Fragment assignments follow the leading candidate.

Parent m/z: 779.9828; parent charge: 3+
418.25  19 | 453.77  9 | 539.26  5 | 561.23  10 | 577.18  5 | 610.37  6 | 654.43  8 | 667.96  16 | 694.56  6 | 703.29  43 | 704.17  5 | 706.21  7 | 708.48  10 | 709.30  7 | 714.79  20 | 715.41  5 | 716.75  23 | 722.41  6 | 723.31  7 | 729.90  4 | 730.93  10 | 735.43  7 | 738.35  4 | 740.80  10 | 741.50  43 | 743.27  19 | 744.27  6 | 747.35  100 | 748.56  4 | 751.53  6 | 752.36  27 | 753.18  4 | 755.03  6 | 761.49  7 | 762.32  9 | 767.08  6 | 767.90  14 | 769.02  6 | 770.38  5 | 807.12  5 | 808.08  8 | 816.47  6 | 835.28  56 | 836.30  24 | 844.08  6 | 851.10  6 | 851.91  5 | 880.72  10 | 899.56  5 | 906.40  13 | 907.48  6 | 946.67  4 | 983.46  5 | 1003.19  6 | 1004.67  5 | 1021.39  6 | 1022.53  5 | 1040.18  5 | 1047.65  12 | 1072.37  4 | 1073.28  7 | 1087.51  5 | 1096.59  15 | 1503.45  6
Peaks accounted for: 418.25 -> y7^2, 453.77 -> y8^2, 610.37 -> b10-H3PO4^2, 667.96 -> b11-H3PO4^2, 703.29 -> b12-H3PO4^2, 716.75 -> b11^2, 738.35 -> y6, 743.27 -> b12-H2O^2, 747.35 -> precursor-H3PO4^3, 752.36 -> b12^2, 835.28 -> y7, 836.30 -> y7 M+1, 851.10 -> y14^2, 906.40 -> y8, 907.48 -> y8 M+1, 983.46 -> b16^2, 1021.39 -> y9, 1022.53 -> y9 M+1, 1047.65 -> b18-H3PO4^2, 1072.37 -> b9-H3PO4, 1096.59 -> b18^2, 1503.45 -> b12
Rank 1: HYT(+79.97)VGS(+79.97)YDSFDAPSDYIIK
P(correct): 0.20
Close rivals: HYTVGS(+79.97)YDS(+79.97)FDAPSDYIIK (prob. 0.15); HYT(+79.97)VGSYDS(+79.97)FDAPSDYIIK (prob. 0.15); HYT(+79.97)VGSY(+79.97)DSFDAPSDYIIK (prob. 0.10)

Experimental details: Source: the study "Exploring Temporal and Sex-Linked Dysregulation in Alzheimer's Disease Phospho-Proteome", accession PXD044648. The sample was sourced from Mus musculus. Experimental condition: material: hippocampus; time: 9 months of age; extract: TiO2-enriched phosphopeptides. Enzymatic digestion was performed using trypsin. MS instrument: LTQ Orbitrap Elite | fragmentation: CID. Low-resolution MS/MS; allow 0.5 m/z on fragment masses.